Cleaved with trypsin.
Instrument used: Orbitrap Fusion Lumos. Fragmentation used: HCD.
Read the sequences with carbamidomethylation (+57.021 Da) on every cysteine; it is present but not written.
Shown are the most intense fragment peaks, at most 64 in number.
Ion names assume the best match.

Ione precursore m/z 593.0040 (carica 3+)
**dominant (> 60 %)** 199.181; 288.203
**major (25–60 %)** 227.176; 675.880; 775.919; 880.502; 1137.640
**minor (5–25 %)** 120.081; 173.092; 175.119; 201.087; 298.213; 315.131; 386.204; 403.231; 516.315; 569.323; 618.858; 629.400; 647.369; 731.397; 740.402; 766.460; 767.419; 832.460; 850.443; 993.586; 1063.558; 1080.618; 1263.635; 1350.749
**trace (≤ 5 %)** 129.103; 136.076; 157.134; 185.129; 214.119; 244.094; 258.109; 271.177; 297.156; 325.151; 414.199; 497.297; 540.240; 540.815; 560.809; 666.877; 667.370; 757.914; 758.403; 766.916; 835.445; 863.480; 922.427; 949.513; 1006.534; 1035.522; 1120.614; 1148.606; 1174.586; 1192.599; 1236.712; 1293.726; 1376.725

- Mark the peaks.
  175.119 [y1], 288.203 [y2], 403.231 [y3], 516.315 [y4], 629.400 [y5], 766.460 [y6], 880.502 [y7], 993.586 [y8], 497.297 [y8++], 1080.618 [y9], 540.815 [y9++], 1137.640 [y10], 569.323 [y10++], 1236.712 [y11], 618.858 [y11++], 1293.726 [y12], 647.369 [y12++], 1350.749 [y13], 675.880 [y13++], 740.402 [y14++], 775.919 [y15++], 832.460 [y16++], 227.176 [b2], 298.213 [b3], 1148.606 [b12], 271.177 [y2-NH3], 386.204 [y3-NH3], 863.480 [y7-NH3], 1120.614 [y10-NH3], 560.809 [y10-NH3++], 666.877 [y13-H2O++], 667.370 [y13-NH3++], 731.397 [y14-H2O++], 766.916 [y15-H2O++], 199.181 [a2], 157.134 [int IA-CO], 173.092 [int AE-CO], 185.129 [int IA], 201.087 [int AE], 214.119 [int GGV], 244.094 [int EGG], 258.109 [int AEG], 315.131 [int AEGG], 767.419 [y15-H2O++ M+1]

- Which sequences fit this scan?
  IIAEGGVGSINHLLDLR 99%

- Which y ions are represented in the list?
  y1, y2, y3, y4, y5, y6, y7, y8, y9, y10, y11, y12, y13, y14, y15 and y16.

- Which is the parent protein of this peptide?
  Purine phosphorylase, family 2 (Moth_1847, Q2RHE2), residues 96 to 112.

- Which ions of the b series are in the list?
  b2, b3 and b12.

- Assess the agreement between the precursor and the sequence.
  Theoretical m/z 593.0037; mass error +0.4 ppm.